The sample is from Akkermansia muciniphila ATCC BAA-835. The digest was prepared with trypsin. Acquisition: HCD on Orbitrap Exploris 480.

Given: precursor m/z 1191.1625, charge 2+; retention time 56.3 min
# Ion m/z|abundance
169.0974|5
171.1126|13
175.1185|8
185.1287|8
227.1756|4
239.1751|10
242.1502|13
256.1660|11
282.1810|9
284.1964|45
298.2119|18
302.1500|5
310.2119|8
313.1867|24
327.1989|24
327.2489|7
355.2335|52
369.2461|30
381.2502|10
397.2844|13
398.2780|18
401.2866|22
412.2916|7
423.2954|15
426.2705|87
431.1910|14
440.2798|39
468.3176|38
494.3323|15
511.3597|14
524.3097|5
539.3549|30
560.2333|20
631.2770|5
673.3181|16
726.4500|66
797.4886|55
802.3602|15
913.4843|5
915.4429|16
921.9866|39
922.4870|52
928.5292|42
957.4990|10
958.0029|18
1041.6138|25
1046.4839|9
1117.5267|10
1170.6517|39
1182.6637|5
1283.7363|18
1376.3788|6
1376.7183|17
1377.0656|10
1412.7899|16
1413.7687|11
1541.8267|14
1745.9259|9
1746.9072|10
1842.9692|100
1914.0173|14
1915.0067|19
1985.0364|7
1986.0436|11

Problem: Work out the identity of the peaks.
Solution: AP internal = 169.0974, b2 = 171.1126, y1 = 175.1185, AI internal = 185.1287, IL internal = 227.1756, LAA internal = 256.1660, APL internal = 282.1810, b3 = 284.1964, AIL internal = 298.2119, PGF internal = 302.1500, b4 = 397.2844, y3 = 401.2866, PGFE internal = 431.1910, b5 = 468.3176, a6 = 511.3597, b6 = 539.3549, PGFEE internal = 560.2333, PGFEEI internal = 673.3181, y6 = 726.4500, y7 = 797.4886, y16-17^2+ = 913.4843, y16^2+ = 921.9866, y16^2+ iso1 = 922.4870, y8 = 928.5292, y17^2+ = 957.4990, y17^2+ iso1 = 958.0029, y9 = 1041.6138, y10 = 1170.6517, y11 = 1283.7363, y12 = 1412.7899, y13 = 1541.8267, y15 = 1745.9259, y16 = 1842.9692, y17 = 1914.0173, y17 iso1 = 1915.0067, y18 = 1985.0364, y18 iso1 = 1986.0436

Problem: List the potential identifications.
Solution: VAILAAPGFEEIELMAPLDILR
Conf.: 99%